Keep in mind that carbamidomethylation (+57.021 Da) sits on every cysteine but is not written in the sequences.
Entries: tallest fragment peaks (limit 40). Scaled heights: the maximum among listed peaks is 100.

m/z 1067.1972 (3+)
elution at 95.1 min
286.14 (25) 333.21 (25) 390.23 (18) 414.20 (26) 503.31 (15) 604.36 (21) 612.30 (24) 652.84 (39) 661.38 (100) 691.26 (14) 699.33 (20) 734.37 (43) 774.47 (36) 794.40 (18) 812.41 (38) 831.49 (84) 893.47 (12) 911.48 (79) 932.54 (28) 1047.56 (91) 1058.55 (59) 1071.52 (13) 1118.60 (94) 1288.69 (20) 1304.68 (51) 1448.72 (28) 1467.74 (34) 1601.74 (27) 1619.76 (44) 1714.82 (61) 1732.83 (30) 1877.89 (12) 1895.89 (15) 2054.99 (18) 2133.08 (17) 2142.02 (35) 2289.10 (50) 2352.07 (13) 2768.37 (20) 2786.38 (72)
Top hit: DAVQPTSLVFSSNGDTIYWADTGLGTIGSVK (99%)
PTMs: none
Formula: C142H219N35O49
Theoretical neutral mass: 3198.5721 Da
Mass error: -0.7 ppm
Share of listed intensity explained: 97%
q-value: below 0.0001
Protein match: Very low-density lipoprotein receptor-like (lrp13, A0A8C9ZWA4)
Residues the ladder does not order: D1-V3, P5-T6, S12-T16, S29-K31
Peak labels:
b3+	286.14
y3+	333.21
y4+	390.23
b4+	414.20
y5+	503.31
y6+	604.36
b6+	612.30
y13++	652.84
y7+	661.38
b7+	699.33
y14++	734.37
y8+	774.47
b8-H2O+	794.40
b8+	812.41
y9+	831.49
b9-H2O+	893.47
b9+	911.48
y10+	932.54
y11+	1047.56
b10+	1058.55
y21++	1071.52
y12+	1118.60
y13+	1304.68
y28-H2O++	1448.72
y14+	1467.74
b16-H2O+	1601.74
b16+	1619.76
b17-H2O+	1714.82
b17+	1732.83
b18-H2O+	1877.89
b18+	1895.89
y20+	2054.99
y21+	2142.02
y22+	2289.10
b22-NH3+	2352.07
y27-H2O+	2768.37
y27+	2786.38

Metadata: Digestion was done with trypsin. These spectra were measured on timsTOF Pro.